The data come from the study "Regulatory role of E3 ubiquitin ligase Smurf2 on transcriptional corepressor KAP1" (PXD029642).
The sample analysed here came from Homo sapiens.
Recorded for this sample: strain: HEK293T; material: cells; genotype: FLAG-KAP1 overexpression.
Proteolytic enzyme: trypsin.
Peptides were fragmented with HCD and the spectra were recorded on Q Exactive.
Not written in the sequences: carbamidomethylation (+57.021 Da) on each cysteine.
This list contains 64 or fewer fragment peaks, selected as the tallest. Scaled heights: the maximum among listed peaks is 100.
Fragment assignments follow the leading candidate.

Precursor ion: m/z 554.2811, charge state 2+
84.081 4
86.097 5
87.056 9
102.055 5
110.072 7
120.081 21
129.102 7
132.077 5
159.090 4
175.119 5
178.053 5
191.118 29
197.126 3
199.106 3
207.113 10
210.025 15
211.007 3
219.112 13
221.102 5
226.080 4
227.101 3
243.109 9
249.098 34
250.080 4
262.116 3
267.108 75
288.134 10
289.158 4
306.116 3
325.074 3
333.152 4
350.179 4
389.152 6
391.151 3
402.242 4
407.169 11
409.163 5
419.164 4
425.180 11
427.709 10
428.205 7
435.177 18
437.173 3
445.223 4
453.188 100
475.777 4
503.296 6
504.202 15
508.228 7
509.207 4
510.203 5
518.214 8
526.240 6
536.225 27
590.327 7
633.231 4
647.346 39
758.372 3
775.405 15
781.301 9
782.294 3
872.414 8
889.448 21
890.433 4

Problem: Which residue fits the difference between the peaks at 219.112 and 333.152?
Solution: Delta = 114.040; match: asparagine (N) (residue mass 114.043).

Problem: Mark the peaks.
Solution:
| m/z | ion |
|---|---|
| 175.119 | y1 |
| 289.158 | y2 |
| 402.242 | y3 |
| 503.296 | y4 |
| 590.327 | y5 |
| 647.346 | y6 |
| 775.405 | y7 |
| 889.448 | y8 |
| 445.223 | y8^2+ |
| 219.112 | b2 |
| 333.152 | b3 |
| 758.372 | y7-NH3 |
| 872.414 | y8-NH3 |
| 191.118 | a2 |
| 86.097 | immonium L/I |
| 87.056 | immonium N |
| 120.081 | immonium F |

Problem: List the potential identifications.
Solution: AFNQGSTLNR
Confidence: confident, 99%
Alternatives: none

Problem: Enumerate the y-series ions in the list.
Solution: y1, y2, y3, y4, y5, y6, y7 and y8.